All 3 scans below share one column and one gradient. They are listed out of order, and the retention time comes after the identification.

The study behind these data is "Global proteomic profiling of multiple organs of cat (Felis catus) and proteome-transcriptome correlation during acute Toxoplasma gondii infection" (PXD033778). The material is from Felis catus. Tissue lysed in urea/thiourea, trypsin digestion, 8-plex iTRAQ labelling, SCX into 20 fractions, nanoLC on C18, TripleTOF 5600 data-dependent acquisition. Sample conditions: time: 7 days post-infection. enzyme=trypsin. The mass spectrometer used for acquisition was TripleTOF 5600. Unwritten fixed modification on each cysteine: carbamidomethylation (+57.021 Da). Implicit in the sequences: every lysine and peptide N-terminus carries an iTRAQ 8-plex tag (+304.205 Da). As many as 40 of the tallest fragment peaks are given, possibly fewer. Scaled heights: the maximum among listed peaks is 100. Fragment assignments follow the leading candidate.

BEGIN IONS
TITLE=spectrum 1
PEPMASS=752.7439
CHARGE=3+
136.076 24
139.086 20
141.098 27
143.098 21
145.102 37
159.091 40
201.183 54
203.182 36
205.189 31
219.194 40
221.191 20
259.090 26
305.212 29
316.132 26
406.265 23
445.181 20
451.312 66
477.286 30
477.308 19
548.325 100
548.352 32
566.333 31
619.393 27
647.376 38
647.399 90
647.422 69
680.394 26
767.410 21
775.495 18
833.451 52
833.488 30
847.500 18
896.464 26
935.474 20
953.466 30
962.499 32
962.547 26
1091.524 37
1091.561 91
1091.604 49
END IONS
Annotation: immonium W 159.091 | intact tag 305.212 | b1 406.265 | y1 451.312 | b2 477.286 | b3 548.325 | y2 566.333 | b4 647.399 | y3 680.394 | y4 767.410 | b5 833.488 | y5 896.464 | y6-H2O 935.474 | y6 953.466 | b7 1091.561
Top candidate: TAAVWEEIVGESNDK
Reliability: fairly high, 90%
RT (min): 44.7

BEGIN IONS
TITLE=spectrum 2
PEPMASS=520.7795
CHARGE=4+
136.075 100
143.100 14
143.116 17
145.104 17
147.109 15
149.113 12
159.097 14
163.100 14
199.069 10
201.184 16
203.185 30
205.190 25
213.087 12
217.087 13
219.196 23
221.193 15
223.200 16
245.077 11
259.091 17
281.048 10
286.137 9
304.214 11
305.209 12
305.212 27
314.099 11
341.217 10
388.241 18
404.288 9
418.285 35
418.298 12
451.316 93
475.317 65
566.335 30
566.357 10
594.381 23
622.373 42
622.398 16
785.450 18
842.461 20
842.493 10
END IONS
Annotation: immonium Y 136.075 | internal DE 245.077 | internal GLD 286.137 | intact tag 305.212 | b1 418.298 | y1 451.316 | b2 475.317 | y2 566.335 | a3 594.381 | b3 622.398 | b4 785.450 | b5 842.461
Top candidate: LGFYGLDESDLDK
Reliability: high, 99%
RT (min): 40.9

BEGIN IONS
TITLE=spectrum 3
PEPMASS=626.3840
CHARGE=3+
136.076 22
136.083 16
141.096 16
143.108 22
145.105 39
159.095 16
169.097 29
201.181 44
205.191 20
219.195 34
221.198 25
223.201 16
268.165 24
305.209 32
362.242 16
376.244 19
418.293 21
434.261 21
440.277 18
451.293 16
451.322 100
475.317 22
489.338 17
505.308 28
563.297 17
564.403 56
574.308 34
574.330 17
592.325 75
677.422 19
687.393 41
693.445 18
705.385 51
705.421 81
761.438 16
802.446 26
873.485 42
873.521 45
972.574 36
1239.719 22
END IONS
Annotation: internal PA 169.097 | internal PAV 268.165 | b1 376.244 | y1 451.322 | y2 564.403 | b3-H2O 574.308 | b3 592.325 | b4-H2O 687.393 | y3 693.445 | b4 705.421 | b5 802.446 | b6 873.485 | b7 972.574
Top candidate: AESIPAVVIEIK
Reliability: high, 99%
RT (min): 41.6